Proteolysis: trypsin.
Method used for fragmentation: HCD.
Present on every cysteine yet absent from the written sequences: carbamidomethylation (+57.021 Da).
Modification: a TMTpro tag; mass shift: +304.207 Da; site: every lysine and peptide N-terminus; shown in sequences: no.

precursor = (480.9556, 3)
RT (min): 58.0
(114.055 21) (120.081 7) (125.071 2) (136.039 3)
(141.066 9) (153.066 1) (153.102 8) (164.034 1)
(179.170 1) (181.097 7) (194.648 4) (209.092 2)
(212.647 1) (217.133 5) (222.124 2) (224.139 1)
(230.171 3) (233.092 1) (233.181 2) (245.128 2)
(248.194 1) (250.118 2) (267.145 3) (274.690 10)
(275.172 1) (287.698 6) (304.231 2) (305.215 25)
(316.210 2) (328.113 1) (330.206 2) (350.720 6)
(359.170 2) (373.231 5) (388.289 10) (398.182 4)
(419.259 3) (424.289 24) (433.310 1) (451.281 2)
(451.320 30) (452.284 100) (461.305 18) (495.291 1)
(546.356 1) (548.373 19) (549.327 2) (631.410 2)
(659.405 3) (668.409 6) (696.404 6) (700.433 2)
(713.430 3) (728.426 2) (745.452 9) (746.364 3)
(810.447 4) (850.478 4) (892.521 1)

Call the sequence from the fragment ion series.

Precursor m/z 480.9556 at 3+ works out to 1439.845 Da neutral mass.

Here is the y series, read from the C-terminus and starting from water plus a proton (19.018):
y1 451.320: +432.302 = K(+304.21)
y2 548.373: +97.053 = P
y3 631.410: +83.037 = T(-18.01)
y4 745.452: +114.042 = N
y5 892.521: +147.069 = F
Delta (MH+ - last y): 548.33 = tentatively F + P, or L/I + M, after taking off the terminal +304.21, order unknown

b series, read from the N-terminus, starting from a proton (1.007):
b1 452.284: +451.277 = F with the terminal +304.21
b3 696.404: +244.120 = tentatively F + P, or L/I + M, order unknown
b4 810.447: +114.043 = N
Remaining mass between the last b ion and MH+ - H2O: 612.39 = an unassigned stretch

Given the precursor mass, the b ion at 452.284 and the y ion at 892.521 break bonds that are 97.05 apart: P

The sequence assigned to this spectrum is FPFNT(-18.01)PK, and its computed mass is 1439.842 Da.

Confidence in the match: 90%
Peak annotations: 120.081 [Imm-F]; 153.102 [internal-T(-18.01)P-CO]; 181.097 [internal-T(-18.01)P]; 217.133 [internal-PF-CO]; 245.128 [internal-PF]; 274.690 [y2²⁺]; 305.215 [cleaved tag]; 316.210 [y3²⁺]; 359.170 [internal-PFN]; 373.231 [y4²⁺]; 424.289 [a1]; 433.310 [y1-H2O]; 451.320 [y1]; 452.284 [b1]; 495.291 [y6²⁺]; 548.373 [y2]; 631.410 [y3]; 668.409 [a3]; 696.404 [b3]; 728.426 [y4-NH3]; 745.452 [y4]; 810.447 [b4]; 892.521 [y5]